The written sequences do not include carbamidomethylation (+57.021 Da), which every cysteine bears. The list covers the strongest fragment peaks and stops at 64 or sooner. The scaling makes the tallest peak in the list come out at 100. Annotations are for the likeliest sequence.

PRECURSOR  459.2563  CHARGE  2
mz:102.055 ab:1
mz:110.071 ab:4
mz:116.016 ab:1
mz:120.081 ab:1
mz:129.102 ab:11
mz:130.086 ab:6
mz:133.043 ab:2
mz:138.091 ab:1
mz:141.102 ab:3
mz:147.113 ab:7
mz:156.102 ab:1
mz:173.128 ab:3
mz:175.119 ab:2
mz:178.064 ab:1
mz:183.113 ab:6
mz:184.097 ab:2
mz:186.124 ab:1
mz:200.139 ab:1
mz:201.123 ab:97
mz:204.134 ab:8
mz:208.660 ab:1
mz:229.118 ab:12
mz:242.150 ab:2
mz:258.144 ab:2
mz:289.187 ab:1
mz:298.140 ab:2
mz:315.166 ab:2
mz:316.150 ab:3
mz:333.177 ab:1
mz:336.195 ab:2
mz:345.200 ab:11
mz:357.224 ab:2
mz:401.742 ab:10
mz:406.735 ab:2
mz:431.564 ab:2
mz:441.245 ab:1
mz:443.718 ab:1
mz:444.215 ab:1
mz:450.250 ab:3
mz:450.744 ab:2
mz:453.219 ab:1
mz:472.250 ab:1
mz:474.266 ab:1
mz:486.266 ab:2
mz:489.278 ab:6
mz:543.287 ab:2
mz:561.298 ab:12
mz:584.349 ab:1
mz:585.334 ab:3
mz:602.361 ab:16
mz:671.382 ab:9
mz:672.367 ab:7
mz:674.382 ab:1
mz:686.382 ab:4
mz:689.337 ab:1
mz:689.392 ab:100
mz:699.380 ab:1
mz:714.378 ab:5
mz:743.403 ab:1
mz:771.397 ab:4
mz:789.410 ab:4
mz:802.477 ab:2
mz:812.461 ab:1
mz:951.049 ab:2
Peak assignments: [(102.055, "E immonium"), (129.102, "y1-H2O"), (130.086, "y1-NH3"), (147.113, "y1"), (186.124, "y2-H2O"), (201.123, "a2"), (204.134, "y2"), (229.118, "b2"), (298.140, "b3-H2O"), (315.166, "y3-H2O"), (316.150, "b3"), (333.177, "y3"), (336.195, "y6-H2O^2"), (345.200, "y6^2"), (357.224, "int(SLR)"), (401.742, "y7^2"), (450.250, "p-H2O^2"), (450.744, "p-NH3^2"), (472.250, "y4-NH3"), (486.266, "int(SLRE)"), (489.278, "y4"), (584.349, "y5-H2O"), (585.334, "b5"), (602.361, "y5"), (671.382, "y6-H2O"), (672.367, "y6-NH3"), (686.382, "a6"), (689.392, "y6"), (714.378, "b6"), (743.403, "a7"), (771.397, "b7"), (802.477, "y7")]
First choice: DLSLREGK
ID confidence: 0.99
Elemental formula: C38H68N12O14
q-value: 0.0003
Protein match: Afamin (AFM, P43652)
Species: Homo sapiens

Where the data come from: The sample was taken from Homo sapiens. Digest: trypsin. MS instrument: Q Exactive | fragmentation: HCD.